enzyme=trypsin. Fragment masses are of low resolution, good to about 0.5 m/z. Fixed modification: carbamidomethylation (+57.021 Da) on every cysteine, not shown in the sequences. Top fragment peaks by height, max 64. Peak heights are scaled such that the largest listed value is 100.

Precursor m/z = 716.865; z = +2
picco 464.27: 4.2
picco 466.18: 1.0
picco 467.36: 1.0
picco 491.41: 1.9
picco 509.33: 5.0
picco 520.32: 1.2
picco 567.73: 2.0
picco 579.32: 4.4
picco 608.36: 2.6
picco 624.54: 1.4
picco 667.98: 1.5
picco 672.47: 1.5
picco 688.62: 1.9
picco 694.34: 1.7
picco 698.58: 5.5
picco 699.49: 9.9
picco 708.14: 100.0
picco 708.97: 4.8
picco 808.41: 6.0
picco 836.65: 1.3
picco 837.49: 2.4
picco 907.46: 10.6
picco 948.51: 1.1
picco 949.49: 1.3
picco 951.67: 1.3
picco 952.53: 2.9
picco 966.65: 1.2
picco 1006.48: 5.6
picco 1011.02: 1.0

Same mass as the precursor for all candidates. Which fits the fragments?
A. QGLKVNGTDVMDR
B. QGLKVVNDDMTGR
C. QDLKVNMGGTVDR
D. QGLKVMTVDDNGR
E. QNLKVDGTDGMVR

It's B: QGLKVVNDDMTGR. The number of matched b and y ions is 5 for A, 8 for B, 2 for C, 4 for D and 2 for E.

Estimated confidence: 0.99
Identified fragments:
  464.27 y4+
  509.33 b5-NH3+
  579.32 y5+
  608.36 b6-NH3+
  708.14 precursor-H2O++
  808.41 y7+
  837.49 b8-NH3+
  907.46 y8+
  952.53 b9-NH3+
  1006.48 y9+